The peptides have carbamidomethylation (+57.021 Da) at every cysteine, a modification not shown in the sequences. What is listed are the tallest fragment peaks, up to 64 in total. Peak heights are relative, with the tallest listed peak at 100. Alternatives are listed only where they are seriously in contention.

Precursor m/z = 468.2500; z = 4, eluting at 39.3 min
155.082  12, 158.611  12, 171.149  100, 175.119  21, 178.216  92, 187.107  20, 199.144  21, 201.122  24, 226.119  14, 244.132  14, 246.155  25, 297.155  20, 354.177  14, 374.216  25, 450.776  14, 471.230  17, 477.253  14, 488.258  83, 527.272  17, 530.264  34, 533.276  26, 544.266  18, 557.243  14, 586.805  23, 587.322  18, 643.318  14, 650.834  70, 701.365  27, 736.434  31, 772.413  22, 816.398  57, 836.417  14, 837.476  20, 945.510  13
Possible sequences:
  VVEK(gg)GAIDKDNVNQAR: 99%
Precursor mass error: +0.2 ppm | Share of listed intensity explained: 56% | Backbone bonds with an ion: 11 of 15 | From protein: Paraneoplastic antigen Ma1 (PNMA1, Q8ND90) | Protein's organism: Homo sapiens | Measured neutral mass: 1868.971 Da | Order not fixed by the main ion series: E3-K4, G5-A6, D8-K9
Ions assigned: 175.12 is y1 | 246.16 is y2 | 374.22 is y3 | 488.26 is y4 | 587.32 is y5 | 701.37 is y6 | 816.40 is y7 | 530.26 is y9++ | 586.81 is y10++ | 650.83 is y12++ | 836.42 is y14++ | 199.14 is b2 | 471.23 is y4-NH3 | 171.15 is a2

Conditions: Species of origin: Homo sapiens. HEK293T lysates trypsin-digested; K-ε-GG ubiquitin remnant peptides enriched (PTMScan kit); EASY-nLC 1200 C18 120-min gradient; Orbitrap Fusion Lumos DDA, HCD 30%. The sample: strain: HEK293T; material: cells; genotype: mysterin wild type overexpression; extract: K-ε-GG ubiquitin remnant peptide enrichment. Enzyme used for proteolysis: trypsin. Fragmentation was carried out by HCD, with Orbitrap Fusion Lumos as the instrument.